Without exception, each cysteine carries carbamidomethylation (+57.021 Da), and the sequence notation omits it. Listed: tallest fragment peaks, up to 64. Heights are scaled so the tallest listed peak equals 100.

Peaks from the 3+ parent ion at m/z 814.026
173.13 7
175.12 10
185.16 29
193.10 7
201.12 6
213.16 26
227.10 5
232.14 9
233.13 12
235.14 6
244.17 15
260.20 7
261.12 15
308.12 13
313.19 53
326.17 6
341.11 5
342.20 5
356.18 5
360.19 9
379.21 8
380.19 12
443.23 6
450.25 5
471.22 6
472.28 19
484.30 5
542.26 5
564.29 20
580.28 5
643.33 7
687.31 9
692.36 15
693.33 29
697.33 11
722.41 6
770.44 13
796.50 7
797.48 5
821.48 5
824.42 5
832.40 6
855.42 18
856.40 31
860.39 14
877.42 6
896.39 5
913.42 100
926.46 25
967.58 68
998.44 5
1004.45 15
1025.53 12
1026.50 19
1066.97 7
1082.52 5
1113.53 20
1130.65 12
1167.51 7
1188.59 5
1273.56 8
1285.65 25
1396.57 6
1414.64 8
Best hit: SGYPGPQGPYYCSIGYENAFGR
P(correct): 0.99
Mods: only the fixed ones
Cleavages seen: 14 of 21
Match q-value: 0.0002
Neutral mass: 2439.056 Da
Stretches of unproven order: S1-Y3, P4-Q7, G8-Y10
Annotated peaks: y1 = 175.12; y2 = 232.14; b3 = 308.12; y3 = 379.21; int(PGPQ) = 380.19; y4 = 450.25; y5 = 564.29; b7 = 687.31; y6 = 693.33; y7 = 856.40; y8-NH3 = 896.39; y8 = 913.42; b10 = 1004.45; y9 = 1026.50; y19 2+ = 1066.97; y10 = 1113.53; b11 = 1167.51; y11 = 1273.56; b13-H2O = 1396.57

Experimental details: Origin (species): Ectocarpus siliculosus. Conditions of this sample: strain: Ec32; material: histones from isolated nuclei; extract: acid-extracted histones, SDS-PAGE gel band, protease digest. The protease used was trypsin. Data were collected with HCD fragmentation on Q Exactive HF-X.